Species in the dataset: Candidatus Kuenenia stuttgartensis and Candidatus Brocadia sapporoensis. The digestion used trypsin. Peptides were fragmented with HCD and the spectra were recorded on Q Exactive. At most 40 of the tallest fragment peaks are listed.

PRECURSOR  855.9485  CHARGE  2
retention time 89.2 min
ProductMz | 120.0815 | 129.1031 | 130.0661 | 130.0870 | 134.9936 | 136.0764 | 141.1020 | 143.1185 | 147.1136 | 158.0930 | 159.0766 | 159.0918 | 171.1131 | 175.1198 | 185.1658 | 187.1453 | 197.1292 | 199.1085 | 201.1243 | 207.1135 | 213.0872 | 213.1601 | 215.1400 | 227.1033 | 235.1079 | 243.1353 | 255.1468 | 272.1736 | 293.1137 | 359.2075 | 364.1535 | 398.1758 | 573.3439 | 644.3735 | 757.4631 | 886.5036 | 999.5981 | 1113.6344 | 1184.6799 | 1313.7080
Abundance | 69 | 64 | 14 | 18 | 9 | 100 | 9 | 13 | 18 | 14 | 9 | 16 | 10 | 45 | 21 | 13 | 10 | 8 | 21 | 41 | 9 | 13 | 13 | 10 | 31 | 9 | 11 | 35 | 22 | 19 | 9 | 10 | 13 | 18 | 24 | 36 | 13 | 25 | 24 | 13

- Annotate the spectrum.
  m/z 136.0764: imm(Y)
m/z 120.0815: imm(F)
m/z 175.1198: y1
m/z 207.1135: a2
m/z 886.5036: y8
m/z 272.1736: y2
m/z 235.1079: b2
m/z 1113.6344: y10
m/z 1184.6799: y11
m/z 757.4631: y7
m/z 293.1137: int YE
m/z 201.1243: int LS
m/z 359.2075: y3
m/z 644.3735: y6
m/z 158.0930: y1-NH3
m/z 573.3439: y5
m/z 215.1400: int TL
m/z 1313.7080: y12
m/z 187.1453: int TL-CO
m/z 999.5981: y9
m/z 255.1468: y2-NH3
m/z 398.1758: b3
m/z 197.1292: int TL-H2O
m/z 364.1535: int YEA
m/z 243.1353: int LE

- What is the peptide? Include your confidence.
  1) SFYEANLELATLSPR - 90%

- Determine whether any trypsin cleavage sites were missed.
  Count: 0.